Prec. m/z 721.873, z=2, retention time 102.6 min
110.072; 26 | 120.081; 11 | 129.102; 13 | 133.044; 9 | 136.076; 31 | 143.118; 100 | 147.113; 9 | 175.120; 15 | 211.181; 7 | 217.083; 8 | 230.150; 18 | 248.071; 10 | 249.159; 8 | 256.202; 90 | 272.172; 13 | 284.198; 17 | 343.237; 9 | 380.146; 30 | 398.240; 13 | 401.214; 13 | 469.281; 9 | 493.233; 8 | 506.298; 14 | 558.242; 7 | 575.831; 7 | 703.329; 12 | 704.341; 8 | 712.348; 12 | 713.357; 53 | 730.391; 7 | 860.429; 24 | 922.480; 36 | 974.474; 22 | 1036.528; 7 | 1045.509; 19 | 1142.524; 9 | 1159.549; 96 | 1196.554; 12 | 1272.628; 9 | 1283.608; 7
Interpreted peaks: 175.120 y1 +R, 401.214 y3 +PE, 713.357 y6 +PTN, 860.429 y7 +F, 974.474 y8 +N, 1045.509 y9 +A, 1159.549 y10 +N, 1272.628 y11 +I, 284.198 b2 +(cam)-LI, 398.240 b3 +N, 469.281 b4 +A, 730.391 b6 +NF, 1142.524 y10-NH3, 143.118 a1, 256.202 a2, 120.081 F immonium
Leading candidate: (cam)-LINANFPTNPER
Match probability: 75%
Close rivals: something else 25%

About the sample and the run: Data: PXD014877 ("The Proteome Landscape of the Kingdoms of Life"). Sample details: organism: Gallus gallus; fraction: high-pH fraction 7. The enzyme used for digestion was trypsin. Mass spectrometer: Q Exactive. Fragmentation method: HCD.